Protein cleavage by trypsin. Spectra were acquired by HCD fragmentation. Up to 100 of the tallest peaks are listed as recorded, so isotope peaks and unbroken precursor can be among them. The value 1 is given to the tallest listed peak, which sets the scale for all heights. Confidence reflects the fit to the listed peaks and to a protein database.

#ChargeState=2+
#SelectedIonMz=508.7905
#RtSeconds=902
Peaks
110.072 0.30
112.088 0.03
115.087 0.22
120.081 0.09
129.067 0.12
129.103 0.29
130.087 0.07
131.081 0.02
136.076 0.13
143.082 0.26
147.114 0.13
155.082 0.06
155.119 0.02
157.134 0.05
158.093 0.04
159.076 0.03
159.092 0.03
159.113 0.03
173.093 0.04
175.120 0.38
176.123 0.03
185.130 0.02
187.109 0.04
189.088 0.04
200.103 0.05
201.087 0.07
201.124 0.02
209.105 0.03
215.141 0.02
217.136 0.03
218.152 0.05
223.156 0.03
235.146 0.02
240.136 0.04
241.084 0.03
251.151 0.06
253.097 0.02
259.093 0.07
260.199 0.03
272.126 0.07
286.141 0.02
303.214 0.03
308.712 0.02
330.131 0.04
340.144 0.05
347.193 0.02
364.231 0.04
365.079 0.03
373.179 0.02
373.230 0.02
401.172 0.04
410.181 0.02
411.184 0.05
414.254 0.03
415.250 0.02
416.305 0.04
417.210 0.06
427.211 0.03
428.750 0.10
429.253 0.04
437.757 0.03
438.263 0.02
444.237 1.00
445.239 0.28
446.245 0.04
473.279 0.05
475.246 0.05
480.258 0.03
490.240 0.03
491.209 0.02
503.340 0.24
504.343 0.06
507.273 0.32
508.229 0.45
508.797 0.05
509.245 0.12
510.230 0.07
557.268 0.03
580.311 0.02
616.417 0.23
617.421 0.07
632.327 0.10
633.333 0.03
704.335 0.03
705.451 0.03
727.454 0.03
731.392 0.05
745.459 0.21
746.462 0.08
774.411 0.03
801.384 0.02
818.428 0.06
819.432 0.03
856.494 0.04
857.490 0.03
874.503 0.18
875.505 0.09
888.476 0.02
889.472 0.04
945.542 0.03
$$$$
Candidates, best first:
- AAEEISLKR - very strong, 99%
Modified residues: none; Calculated mass: 1015.5662 Da; Intensity explained: 30%; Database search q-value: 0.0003; Observed mass: 1015.566 Da; Order taken from the database: I5-L7
Fragment ions: y1 = 175.120 | y2 = 303.214 | y5 = 616.417 | y5++ = 308.712 | y6 = 745.459 | y6++ = 373.230 | y7 = 874.503 | y7++ = 437.757 | y8 = 945.542 | y8++ = 473.279 | b2 = 143.082 | b3 = 272.126 | b4 = 401.172 | y1-NH3 = 158.093 | y6-H2O = 727.454 | y6-H2O++ = 364.231 | y7-H2O = 856.494 | y7-H2O++ = 428.750 | a2 = 115.087 | precursor++ = 508.797 | AEE internal = 330.131 | immonium R-NH3 = 112.088 | y1 13C = 176.123 | y7-H2O++ 13C = 429.253 | y7++ 13C = 438.263 | y5 13C = 617.421 | y6 13C = 746.462 | y7 13C = 875.505
Likely also present: GAASVEGVEAK [z=2] - b2 = 129.067 | y1 = 147.114 | b3 = 200.103 | y2 = 218.152 | y3 = 347.193 | y6 = 632.327 | y8 = 818.428 | y9 = 889.472